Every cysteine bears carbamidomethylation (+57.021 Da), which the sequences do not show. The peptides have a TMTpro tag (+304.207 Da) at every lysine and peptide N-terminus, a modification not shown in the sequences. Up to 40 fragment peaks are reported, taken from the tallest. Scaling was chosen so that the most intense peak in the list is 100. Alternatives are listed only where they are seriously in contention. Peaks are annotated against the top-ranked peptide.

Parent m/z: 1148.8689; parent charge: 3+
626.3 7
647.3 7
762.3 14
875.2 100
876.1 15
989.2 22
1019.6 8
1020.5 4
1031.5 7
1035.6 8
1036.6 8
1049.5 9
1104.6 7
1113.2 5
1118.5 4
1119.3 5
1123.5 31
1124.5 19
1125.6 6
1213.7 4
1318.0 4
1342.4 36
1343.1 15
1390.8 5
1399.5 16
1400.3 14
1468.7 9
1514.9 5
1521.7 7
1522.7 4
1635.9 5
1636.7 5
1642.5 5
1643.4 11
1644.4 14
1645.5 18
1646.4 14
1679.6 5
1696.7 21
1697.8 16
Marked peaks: 1123.5 [y9], 1521.7 [y12 +PWD], 875.2 [y14^2+ +AR], 989.2 [y16^2+ +LD], 1213.7 [y20^2+], 1342.4 [y22^2+ +WA], 647.3 [b3 +LND], 762.3 [b4 +D], 1019.6 [b6 +WA], 1468.7 [b10], 1696.7 [b12 +LD], 1635.9 [b25^2+], 1399.5 [b21^2+ or y23^2+], 1020.5 [b6 isotope], 1124.5 [y9 isotope], 1522.7 [y12 isotope], 1697.8 [b12 isotope]
Proposed peptide: LNDDWAYGNDLDARPWDFQAEECALR (prob. 90%)
Molecular formula: C145[13C]7H219N39[15N]2O49S
Explained intensity: 62%
Protein's organism: Homo sapiens
Order not shown by the fragments: L1-D3, W5-A6, Y7-D10, L11-D12, A13-R14, P15-D17, F18-L25

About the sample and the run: Organism(s): Homo sapiens. Conditions of this sample: material: retina (macular punch inferior to fovea); mixed in multiplex: post-mortem interval 12 h and 18 h, 7 donors; fraction: high pH fraction 22% acetonitrile. Protein digestion was performed with trypsin. Recorded with CID fragmentation (instrument: Orbitrap Eclipse). Expect fragment mass errors of up to 0.5 m/z.